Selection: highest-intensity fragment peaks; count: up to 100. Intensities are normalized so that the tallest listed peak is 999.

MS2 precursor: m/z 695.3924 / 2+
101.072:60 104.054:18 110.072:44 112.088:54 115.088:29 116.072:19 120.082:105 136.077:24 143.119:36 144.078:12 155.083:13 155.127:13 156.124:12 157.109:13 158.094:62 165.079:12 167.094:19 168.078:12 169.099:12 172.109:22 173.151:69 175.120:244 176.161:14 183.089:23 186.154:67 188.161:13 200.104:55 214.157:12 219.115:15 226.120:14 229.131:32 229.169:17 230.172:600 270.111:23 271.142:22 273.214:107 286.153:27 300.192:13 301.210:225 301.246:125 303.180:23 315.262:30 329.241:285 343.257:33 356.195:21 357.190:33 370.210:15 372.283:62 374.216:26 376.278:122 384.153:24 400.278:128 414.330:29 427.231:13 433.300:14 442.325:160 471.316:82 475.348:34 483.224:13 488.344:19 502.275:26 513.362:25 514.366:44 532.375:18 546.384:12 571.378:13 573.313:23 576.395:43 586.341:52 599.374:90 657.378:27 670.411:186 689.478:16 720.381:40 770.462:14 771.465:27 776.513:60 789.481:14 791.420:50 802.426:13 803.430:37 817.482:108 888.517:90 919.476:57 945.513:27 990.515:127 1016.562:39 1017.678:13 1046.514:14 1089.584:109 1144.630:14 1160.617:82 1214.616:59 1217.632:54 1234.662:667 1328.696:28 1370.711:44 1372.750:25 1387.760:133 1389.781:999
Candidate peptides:
1) (+229.16)-AVAQAFAQAGAR [99%]
Modifications: a TMT 6/10/11-plex tag on the N-terminus | From protein: 3-Oxoacyl-[acyl-carrier protein] reductase (H16_B2496, Q0JY96) | Protein positions: 20-31 | Taxon: Cupriavidus necator | Order taken from the database: none
Assignments: immonium Q at 101.072, immonium R-NH3 at 112.088, immonium F at 120.082, y(1)-H2O at 157.109, y(1)-NH3 at 158.094, y(1) at 175.120, internal AGA at 200.104, y(2)-NH3 at 229.131, whole tag at 230.172, internal AQA at 271.142, a(1) at 273.214, y(3)-NH3 at 286.153, b(1) at 301.210, y(3) at 303.180, y(4)-NH3 at 357.190, internal VAQA at 370.210, a(2) at 372.283, y(4) at 374.216, b(2) at 400.278, b(3) at 471.316, y(5) at 502.275, a(4) at 571.378, y(6) at 573.313, b(4) at 599.374, b(5) at 670.411, y(7) at 720.381, a(6) at 789.481, y(8) at 791.420, b(6) at 817.482, b(7) at 888.517, y(9) at 919.476, y(10) at 990.515, y(11) at 1089.584, b(10) at 1144.630, prec at 1389.781

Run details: Sample from Cupriavidus necator H16. Sample details: strain: H16; material: cells. Protease: trypsin. The measurements were made on Q Exactive. Fragments with a clear isotope pattern were recalculated as singly charged ions.